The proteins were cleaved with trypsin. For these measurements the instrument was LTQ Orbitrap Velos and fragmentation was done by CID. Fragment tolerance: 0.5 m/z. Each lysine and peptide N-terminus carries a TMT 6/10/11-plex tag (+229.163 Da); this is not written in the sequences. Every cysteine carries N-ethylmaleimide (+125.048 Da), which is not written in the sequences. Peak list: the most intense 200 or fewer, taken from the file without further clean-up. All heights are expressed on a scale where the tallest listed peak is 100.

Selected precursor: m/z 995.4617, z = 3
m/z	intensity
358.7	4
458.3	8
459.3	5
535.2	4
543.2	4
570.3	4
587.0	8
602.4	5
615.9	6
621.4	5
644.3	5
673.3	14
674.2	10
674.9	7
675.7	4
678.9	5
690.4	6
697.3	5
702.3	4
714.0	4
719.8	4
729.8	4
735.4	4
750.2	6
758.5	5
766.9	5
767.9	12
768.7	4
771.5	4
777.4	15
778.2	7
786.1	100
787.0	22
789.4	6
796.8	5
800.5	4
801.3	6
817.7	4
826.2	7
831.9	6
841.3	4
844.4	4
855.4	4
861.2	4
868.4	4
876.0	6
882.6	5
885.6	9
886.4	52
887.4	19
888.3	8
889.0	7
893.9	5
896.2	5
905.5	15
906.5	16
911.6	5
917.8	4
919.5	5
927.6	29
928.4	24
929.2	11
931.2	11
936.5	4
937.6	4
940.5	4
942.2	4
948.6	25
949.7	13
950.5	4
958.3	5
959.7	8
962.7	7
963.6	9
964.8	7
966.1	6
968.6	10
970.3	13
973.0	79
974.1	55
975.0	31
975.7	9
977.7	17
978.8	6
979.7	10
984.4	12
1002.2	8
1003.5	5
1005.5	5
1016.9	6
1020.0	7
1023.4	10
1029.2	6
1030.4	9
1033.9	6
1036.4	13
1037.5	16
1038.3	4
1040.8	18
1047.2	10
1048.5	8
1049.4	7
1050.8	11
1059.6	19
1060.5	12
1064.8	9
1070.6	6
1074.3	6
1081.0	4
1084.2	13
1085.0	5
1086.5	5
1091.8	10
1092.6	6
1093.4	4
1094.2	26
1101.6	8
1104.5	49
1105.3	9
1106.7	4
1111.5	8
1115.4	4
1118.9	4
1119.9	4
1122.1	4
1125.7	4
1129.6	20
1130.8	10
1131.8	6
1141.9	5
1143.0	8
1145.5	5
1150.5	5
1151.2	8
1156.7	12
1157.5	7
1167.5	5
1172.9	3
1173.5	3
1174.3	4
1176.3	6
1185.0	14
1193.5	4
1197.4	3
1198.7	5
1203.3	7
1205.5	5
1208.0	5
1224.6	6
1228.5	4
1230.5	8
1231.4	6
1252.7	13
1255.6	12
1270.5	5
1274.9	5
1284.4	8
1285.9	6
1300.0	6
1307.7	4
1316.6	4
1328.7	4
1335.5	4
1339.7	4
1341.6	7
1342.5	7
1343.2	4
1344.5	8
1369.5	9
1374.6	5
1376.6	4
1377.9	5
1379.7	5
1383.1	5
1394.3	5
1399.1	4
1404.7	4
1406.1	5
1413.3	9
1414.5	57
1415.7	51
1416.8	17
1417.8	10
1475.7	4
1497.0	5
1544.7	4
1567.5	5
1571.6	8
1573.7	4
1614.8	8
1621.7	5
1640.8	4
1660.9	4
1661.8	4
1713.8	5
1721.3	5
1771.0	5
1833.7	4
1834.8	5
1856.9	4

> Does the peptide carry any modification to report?
None to report.

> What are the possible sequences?
VEYPVMYSTDPENGHMFNCIQR
Certainty: 99%
Other candidates: none

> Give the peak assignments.
y4 644.3; y5 758.5; y6 905.5; y7 1036.4; y12²⁺ 786.1; y21³⁺ 886.4; b2 458.3; b3 621.4; b6 948.6; b8 1198.7; b10 1414.5; b12 1640.8; b14²⁺ 906.5; b16²⁺ 1040.8; b6 iso1 949.7; b10 iso1 1415.7

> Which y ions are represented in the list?
y4, y5, y6, y7, y12 and y21.

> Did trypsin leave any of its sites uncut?
It has none.

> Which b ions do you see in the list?
b2, b3, b6, b8, b10, b12, b14 and b16.